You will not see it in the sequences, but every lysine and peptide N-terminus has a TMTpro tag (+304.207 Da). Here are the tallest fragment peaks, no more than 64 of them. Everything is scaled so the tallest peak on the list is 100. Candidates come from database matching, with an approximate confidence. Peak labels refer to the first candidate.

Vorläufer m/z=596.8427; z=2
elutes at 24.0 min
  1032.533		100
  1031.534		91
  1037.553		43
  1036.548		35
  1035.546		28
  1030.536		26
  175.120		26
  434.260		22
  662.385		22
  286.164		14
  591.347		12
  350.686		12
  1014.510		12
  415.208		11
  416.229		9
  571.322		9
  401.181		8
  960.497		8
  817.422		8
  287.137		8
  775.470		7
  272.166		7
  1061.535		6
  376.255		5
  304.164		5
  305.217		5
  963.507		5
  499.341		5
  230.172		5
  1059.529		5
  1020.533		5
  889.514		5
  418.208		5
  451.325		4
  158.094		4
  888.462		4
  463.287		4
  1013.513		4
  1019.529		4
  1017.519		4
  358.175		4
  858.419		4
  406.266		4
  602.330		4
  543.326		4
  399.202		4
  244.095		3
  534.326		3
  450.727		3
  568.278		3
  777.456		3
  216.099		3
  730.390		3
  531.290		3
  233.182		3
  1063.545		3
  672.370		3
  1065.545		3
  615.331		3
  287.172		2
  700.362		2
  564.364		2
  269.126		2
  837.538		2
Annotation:
mz,ion
175.120,y1
304.164,y2
418.208,y3
531.290,y4
602.330,y5
730.390,y6
817.422,y7
376.255,b1
463.287,b2
591.347,b3
662.385,b4
775.470,b5
889.514,b6
158.094,y1-NH3
287.137,y2-NH3
401.181,y3-NH3
305.217,whole tag
Top candidate: ASQALNER
How sure: 0.90
Modifications: only the fixed ones
Theoretical neutral mass: 1191.6532 Da
Precursor error: +14.8 ppm
Backbone bonds with an ion: 7 of 7
Protein match: Syntaxin-binding protein 6 (Stxbp6, Q8R3T5)
Protein's organism: Mus musculus

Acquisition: Origin (species): Mus musculus. Recorded for this sample: run type: fraction series; material: cerebellum; fraction: 42. Enzyme: trypsin. Spectra were acquired by HCD fragmentation; the instrument was Orbitrap Exploris 480.